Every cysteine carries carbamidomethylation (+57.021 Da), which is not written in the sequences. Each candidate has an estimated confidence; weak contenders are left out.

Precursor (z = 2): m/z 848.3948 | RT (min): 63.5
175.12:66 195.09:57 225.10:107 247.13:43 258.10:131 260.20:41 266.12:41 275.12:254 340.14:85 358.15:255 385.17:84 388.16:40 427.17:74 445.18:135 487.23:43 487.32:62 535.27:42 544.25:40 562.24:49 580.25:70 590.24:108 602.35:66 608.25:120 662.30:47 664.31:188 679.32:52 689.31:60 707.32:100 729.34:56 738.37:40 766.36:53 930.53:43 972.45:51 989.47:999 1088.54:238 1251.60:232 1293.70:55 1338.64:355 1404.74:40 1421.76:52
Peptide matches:
- YGHSYVPLDECLSR (99%)
Modifications: only the fixed ones | Chemical formula: C74H110N20O24S | Calculated monoisotopic mass: 1694.7723 Da | Error: +1.6 ppm | Intensity explained: 76% | Cleavages seen: 7 of 13 | Protein match: Imidazoleglycerol-phosphate dehydratase (hisB, Q1LIA8) | Neutral mass: 1694.775 Da | Order not shown by the fragments: Y1-H3, P7-D9, C11-S13
Identified fragments:
y1	175.12
int GH	195.09
int HS	225.10
b3-H2O	340.14
b3	358.15
int HSY	388.16
b4-H2O	427.17
b4	445.18
int HSYV	487.23
y4	535.27
a5	580.25
b5-H2O	590.24
b5	608.25
y5	664.31
a6	679.32
b6-H2O	689.31
b6	707.32
y12-H2O(2+)	729.34
y8-NH3	972.45
y8	989.47
y9	1088.54
y10	1251.60
y11	1338.64

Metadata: Sampled organism(s): Cupriavidus metallidurans CH34. Sample details: medium: Tris-buffered mineral salt medium with sodium gluconate. Proteins were cut into peptides with trypsin. MS2 spectra: HCD, acquired on Orbitrap Exploris 480.